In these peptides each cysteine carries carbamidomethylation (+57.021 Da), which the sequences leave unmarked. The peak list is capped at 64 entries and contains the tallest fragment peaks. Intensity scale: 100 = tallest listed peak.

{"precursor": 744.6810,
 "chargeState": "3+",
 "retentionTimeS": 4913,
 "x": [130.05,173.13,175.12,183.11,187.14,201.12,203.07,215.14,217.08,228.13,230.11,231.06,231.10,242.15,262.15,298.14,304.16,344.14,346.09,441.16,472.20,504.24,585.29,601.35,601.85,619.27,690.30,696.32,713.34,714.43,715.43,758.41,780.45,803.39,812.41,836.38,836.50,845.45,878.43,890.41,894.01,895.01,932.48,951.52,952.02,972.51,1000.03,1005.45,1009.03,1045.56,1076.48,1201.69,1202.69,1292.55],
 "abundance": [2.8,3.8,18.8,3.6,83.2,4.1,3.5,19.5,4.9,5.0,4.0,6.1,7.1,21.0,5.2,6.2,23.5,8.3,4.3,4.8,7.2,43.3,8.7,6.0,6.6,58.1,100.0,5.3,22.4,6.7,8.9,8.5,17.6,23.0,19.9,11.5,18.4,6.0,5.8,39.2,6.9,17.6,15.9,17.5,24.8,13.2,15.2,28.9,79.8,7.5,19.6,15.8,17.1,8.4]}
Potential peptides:
#1 N[Deamidated]DLQLQVQSEADSLADAEER (0.95)
PTMs: deamidation on N1
Elemental formula: C90H146N26O40
Calculated monoisotopic mass: 2231.0190 Da
Intensity explained: 51%
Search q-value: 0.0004
Residues whose order the peaks leave open: N1-D2, S9-E10, A17-E18
Peak identities: y1 (175.12), y2 (304.16), y4 (504.24), y5 (619.27), y6 (690.30), y7 (803.39), y8 (890.41), y9 (1005.45), y10 (1076.48), y12 (1292.55), b2 (231.06), b3 (344.14), b4 (472.20), b5 (585.29), b6 (713.34), b7 (812.41), b6-NH3 (696.32), a2 (203.07), int. SL-CO (173.13), int. SL-H2O (183.11), int. SL (201.12), int. SE (217.08), int. QV (228.13), int. LQ (242.15)

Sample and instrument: The sample originates from Mus musculus. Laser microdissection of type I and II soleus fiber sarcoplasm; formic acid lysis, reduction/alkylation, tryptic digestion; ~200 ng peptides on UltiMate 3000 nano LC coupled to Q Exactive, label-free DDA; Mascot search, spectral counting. Conditions of this sample: material: soleus muscle fiber sarcoplasm, laser-microdissected; extract: tryptic digest. Enzyme: trypsin. Spectra from Q Exactive.